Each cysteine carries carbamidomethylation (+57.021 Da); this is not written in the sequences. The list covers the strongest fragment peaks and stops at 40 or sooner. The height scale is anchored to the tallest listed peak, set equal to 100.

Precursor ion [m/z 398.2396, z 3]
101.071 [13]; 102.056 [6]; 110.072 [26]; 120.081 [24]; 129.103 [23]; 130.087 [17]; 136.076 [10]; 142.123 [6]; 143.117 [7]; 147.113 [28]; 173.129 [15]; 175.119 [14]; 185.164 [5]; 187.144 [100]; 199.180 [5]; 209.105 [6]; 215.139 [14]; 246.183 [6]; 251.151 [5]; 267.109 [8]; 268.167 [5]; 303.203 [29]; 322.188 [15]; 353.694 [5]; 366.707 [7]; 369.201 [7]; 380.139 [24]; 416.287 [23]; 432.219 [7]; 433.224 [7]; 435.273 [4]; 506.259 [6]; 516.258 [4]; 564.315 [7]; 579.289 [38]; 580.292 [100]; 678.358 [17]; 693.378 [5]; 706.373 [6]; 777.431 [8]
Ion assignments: 147.113 -> y1 +K, 246.183 -> y2 +V, 303.203 -> y3 +G, 416.287 -> y4 +I, 322.188 -> b3 +LAH, 435.273 -> b4 +L, 564.315 -> b5 +E, 678.358 -> b6 +N, 777.431 -> b7 +V, 129.103 -> y1-18, 130.087 -> y1-17, 102.056 -> E immonium, 110.072 -> H immonium
Assignment: LAHLENVIGVK
Assignment confidence: 99%
Formula: C54H93N15O15; Error: -0.5 ppm; Source protein: tRNA-queuosine alpha-mannosyltransferase (GTDC1, Q5ZI40); Protein positions: 182-192; Species: Gallus gallus; Residues the ladder does not order: L1-H3

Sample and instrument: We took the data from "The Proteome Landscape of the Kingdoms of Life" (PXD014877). Sample details: organism: Gallus gallus; fraction: high-pH fraction 7. Digestion was done with trypsin. The fragmentation method was HCD, and the measurements were made on Q Exactive.